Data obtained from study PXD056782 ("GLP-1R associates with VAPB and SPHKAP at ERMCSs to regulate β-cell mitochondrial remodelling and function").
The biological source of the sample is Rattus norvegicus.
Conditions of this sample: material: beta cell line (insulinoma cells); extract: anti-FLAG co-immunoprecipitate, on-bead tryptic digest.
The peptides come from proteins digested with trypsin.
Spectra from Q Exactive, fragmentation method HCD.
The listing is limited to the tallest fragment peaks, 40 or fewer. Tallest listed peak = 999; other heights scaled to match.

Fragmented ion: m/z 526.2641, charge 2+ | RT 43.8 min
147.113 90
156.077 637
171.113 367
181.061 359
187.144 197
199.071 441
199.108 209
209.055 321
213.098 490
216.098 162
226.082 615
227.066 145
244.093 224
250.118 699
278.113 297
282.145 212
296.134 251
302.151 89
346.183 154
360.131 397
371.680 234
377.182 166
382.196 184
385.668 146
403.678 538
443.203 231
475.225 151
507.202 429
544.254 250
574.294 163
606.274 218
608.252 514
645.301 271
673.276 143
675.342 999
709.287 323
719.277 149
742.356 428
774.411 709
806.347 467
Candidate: NYVTVENGR - secure
Modifications: none; Elemental formula: C44H70N14O16; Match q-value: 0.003; Taxon: Rattus norvegicus; Observed mass: 1050.514 Da; Stretches of unproven order: N1-Y2, N7-R9
What each peak is: 675.342 is y(6), 774.411 is y(7), 250.118 is a(2), 278.113 is b(2), 377.182 is b(3), 574.294 is y(5), 346.183 is y(3), 475.225 is y(4)